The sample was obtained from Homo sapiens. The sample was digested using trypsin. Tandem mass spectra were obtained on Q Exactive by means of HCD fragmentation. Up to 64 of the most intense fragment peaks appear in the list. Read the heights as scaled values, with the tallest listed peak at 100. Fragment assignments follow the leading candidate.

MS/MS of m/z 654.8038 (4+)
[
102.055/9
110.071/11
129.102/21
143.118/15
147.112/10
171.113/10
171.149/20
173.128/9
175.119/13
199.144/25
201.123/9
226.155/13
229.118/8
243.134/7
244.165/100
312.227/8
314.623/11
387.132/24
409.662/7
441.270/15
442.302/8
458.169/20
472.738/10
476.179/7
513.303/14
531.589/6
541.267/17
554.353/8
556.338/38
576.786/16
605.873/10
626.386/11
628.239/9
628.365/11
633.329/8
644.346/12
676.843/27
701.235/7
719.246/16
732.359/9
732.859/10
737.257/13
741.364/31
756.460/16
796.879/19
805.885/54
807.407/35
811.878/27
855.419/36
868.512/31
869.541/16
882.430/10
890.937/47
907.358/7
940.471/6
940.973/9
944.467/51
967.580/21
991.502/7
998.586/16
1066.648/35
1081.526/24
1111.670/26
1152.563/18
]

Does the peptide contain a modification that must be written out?
Yes, namely oxidation on M4 and carbamidomethylation on C6.

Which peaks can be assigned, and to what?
[(805.885, "y13^2"), (944.467, "y7"), (890.937, "y15^2"), (855.419, "y14^2"), (807.407, "y6"), (741.364, "y12^2"), (676.843, "y11^2"), (1081.526, "y8"), (387.132, "b4-H2O"), (458.169, "b5-H2O"), (796.879, "y13-H2O^2"), (1152.563, "y9"), (541.267, "y8^2"), (719.246, "b7-H2O"), (576.786, "y9^2"), (143.118, "VA-CO internal"), (737.257, "b7"), (175.119, "y1"), (644.346, "y5"), (110.071, "Imm-H"), (732.859, "y12-H2O^2 M+1"), (472.738, "y7^2"), (882.430, "y15-NH3^2"), (171.113, "VA internal"), (732.359, "y12-H2O^2"), (102.055, "a1"), (201.123, "TV internal"), (940.973, "y16^2 M+1"), (173.128, "TV-CO internal"), (229.118, "VE internal"), (633.329, "y10^2"), (476.179, "b5"), (907.358, "b9"), (940.471, "y16^2")]

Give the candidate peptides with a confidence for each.
* EGAM(ox)AC(cam)TVAVEESIAHHYNNQIR [99%]
Likely also present: VVLELKADVVPK (2+), giving y1 147.112, b2 199.144, y2 244.165, b3 312.227, b4 441.270, y4 442.302, b5 554.353, y6 628.365, y7 756.460, b8 868.512, y8 869.541, b9 967.580, y9 998.586, b10 1066.648, y10 1111.670